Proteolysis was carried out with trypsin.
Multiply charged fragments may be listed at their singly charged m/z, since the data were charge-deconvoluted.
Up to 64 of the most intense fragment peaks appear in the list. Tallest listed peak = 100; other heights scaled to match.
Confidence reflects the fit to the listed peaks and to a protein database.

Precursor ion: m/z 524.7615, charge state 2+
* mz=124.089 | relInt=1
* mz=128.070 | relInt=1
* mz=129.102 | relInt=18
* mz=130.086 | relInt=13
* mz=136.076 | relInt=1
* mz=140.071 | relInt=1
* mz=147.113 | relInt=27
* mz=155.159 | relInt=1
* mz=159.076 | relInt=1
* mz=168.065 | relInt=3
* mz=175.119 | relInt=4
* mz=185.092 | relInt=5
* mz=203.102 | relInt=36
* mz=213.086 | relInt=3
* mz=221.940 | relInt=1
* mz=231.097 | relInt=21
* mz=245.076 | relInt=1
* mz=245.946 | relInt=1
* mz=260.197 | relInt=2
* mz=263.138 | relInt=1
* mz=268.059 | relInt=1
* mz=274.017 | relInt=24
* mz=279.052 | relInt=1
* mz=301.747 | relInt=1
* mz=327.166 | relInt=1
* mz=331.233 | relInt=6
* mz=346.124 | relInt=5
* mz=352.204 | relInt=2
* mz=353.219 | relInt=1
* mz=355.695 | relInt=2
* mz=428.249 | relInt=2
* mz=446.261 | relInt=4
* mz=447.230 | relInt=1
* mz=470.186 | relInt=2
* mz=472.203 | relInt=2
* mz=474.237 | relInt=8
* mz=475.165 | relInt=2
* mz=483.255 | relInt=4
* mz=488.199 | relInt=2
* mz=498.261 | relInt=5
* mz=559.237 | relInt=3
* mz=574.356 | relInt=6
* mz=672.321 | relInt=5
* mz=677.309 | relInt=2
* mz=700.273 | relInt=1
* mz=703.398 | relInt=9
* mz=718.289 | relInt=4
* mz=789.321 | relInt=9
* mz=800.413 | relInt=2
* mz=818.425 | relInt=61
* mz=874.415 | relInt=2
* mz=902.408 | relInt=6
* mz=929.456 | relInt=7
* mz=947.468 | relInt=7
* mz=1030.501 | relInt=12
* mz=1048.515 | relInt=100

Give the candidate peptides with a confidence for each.
TEDEKDAIK
Confidence: confident, 99%
Could also be: none close

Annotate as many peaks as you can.
1048.515 prec; 818.425 y7; 203.102 a2; 147.113 y1; 231.097 b2; 129.102 y1-H2O; 130.086 y1-NH3; 703.398 y6; 789.321 b7; 474.237 y8^2+; 929.456 y8-H2O; 947.468 y8; 902.408 b8; 331.233 y3; 574.356 y5; 346.124 b3; 446.261 y4; 718.289 b6; 213.086 b2-H2O; 428.249 y4-H2O; 800.413 y7-H2O; 260.197 y2; 475.165 b4; 874.415 a8; 488.199 internal DEKD; 352.204 y6^2+; 245.076 internal ED; 700.273 b6-H2O

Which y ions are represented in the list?
y1, y2, y3, y4, y5, y6, y7 and y8.

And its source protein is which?
Apoptosis inhibitor 5-like (LOC104234108, A0A1U7X184, Nicotiana sylvestris), residues 427 to 435 (other genes whose proteins hold it: 2).